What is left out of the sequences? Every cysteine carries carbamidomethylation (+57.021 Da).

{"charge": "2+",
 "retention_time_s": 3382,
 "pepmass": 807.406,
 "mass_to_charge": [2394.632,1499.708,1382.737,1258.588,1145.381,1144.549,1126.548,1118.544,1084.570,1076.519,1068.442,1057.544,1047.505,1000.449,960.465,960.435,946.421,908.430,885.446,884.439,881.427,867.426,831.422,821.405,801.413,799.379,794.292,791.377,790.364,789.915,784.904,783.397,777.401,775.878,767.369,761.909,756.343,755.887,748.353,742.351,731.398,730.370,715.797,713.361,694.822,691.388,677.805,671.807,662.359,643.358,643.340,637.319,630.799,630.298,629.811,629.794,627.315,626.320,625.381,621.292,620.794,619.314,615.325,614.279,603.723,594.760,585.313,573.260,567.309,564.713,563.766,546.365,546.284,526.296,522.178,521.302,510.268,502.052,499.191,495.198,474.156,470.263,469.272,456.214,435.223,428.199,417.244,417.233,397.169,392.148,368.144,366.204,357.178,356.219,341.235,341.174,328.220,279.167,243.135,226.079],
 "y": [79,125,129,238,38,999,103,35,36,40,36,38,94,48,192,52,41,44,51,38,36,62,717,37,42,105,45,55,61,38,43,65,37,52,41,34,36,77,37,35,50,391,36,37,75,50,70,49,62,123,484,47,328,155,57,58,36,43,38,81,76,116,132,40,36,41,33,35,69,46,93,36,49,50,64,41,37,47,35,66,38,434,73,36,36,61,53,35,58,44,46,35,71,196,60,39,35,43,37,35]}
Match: LLENPSETSPEIER (99%)
Calculated monoisotopic mass: 1612.7944 Da
Backbone bonds with an ion: 9 of 13
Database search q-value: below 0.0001
Protein's organism: Schizosaccharomyces pombe
Order not shown by the fragments: L1-E3, I12-R14
Fragment annotation: {"243.135": "internal-LE", "328.220": "a3", "356.219": "b3", "357.178": "internal-LEN", "417.244": "y3", "470.263": "b4", "546.284": "y4", "563.766": "y10-H2O²⁺", "567.309": "b5", "620.794": "y11-H2O²⁺", "621.292": "y11-NH3²⁺", "626.320": "y5-NH3", "629.794": "y11²⁺", "637.319": "b6-NH3", "643.340": "y5", "730.370": "y6", "742.351": "y13-NH3²⁺", "783.397": "b7", "831.422": "y7", "867.426": "b8-NH3", "884.439": "b8", "960.465": "y8", "1047.505": "y9", "1126.548": "y10-H2O", "1144.549": "y10", "1258.588": "y11"}

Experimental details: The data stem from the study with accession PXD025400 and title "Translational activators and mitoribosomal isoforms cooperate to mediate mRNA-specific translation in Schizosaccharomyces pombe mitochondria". Sample origin: Schizosaccharomyces pombe 927. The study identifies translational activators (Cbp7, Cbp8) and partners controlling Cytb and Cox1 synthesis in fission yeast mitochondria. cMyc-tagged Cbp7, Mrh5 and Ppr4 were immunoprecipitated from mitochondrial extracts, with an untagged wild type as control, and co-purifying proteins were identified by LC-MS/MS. Experimental condition: material: mitochondria; extract: anti-cMyc immunoprecipitate. Enzymatic digestion was performed using trypsin. Acquired on timsTOF Pro.